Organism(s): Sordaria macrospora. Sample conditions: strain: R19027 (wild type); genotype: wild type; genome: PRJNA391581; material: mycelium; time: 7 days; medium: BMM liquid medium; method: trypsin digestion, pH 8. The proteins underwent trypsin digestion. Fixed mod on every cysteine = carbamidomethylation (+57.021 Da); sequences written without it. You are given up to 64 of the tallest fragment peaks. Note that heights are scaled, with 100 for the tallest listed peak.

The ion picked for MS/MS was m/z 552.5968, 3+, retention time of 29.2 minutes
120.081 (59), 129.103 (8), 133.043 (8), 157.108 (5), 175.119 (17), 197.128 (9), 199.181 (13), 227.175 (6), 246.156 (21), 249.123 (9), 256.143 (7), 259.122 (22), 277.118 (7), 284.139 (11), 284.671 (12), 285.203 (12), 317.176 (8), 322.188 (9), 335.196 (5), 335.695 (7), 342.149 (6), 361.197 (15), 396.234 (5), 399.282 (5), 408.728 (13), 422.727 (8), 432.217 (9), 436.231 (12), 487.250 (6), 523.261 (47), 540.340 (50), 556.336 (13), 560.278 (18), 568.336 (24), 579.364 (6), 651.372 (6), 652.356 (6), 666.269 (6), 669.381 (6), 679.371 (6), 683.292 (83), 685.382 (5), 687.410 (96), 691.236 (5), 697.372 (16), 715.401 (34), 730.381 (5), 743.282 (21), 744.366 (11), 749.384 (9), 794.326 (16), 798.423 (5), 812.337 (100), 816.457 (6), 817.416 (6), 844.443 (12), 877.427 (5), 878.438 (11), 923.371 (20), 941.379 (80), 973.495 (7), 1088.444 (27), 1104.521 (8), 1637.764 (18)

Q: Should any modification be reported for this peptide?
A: No, there is none to report.

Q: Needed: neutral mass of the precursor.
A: Applying (m/z − 1.00728) × 3 yields 1654.769 Da.

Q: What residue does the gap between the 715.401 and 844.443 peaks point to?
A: The separation is 129.042, consistent with glutamate (E) at residue mass 129.043.

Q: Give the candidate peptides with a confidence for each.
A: RKPWFEECSNFR
ID confidence: secure

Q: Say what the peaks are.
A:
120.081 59 imm. F
129.103 8 none
133.043 8 imm. C(cam)
157.108 5 y1-H2O
175.119 17 y1
197.128 9 none
199.181 13 none
227.175 6 none
246.156 21 none
249.123 9 internal FE-CO
256.143 7 internal PW-CO
259.122 22 none
277.118 7 internal FE
284.139 11 internal PW
284.671 12 b4^2+
285.203 12 b2
317.176 8 none
322.188 9 y2
335.196 5 none
335.695 7 none
342.149 6 y5^2+
361.197 15 none
396.234 5 none
399.282 5 none
408.728 13 none
422.727 8 b6^2+
432.217 9 none
436.231 12 y3
487.250 6 b7^2+
523.261 47 y4
540.340 50 a4
556.336 13 none
560.278 18 none
568.336 24 b4
579.364 6 none
651.372 6 none
652.356 6 none
666.269 6 y5-NH3
669.381 6 none
679.371 6 none
683.292 83 y5
685.382 5 none
687.410 96 a5
691.236 5 none
697.372 16 none
715.401 34 b5
730.381 5 none
743.282 21 none
744.366 11 none
749.384 9 none
794.326 16 y6-H2O
798.423 5 none
812.337 100 y6
816.457 6 a6
817.416 6 none
844.443 12 b6
877.427 5 none
878.438 11 none
923.371 20 y7-H2O
941.379 80 y7
973.495 7 b7
1088.444 27 y8
1104.521 8 none
1637.764 18 none

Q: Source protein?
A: Pentafunctional AROM polypeptide (SMACR_02366, A0A8S8ZL03), residues 994 to 1005.

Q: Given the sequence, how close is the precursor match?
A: Theoretical m/z = 552.5964, thus error = +0.7 ppm.

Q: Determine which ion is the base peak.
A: The peak at m/z 812.337 comes from y6, that is, the last 6 residues (ECSNFR), charge 1+.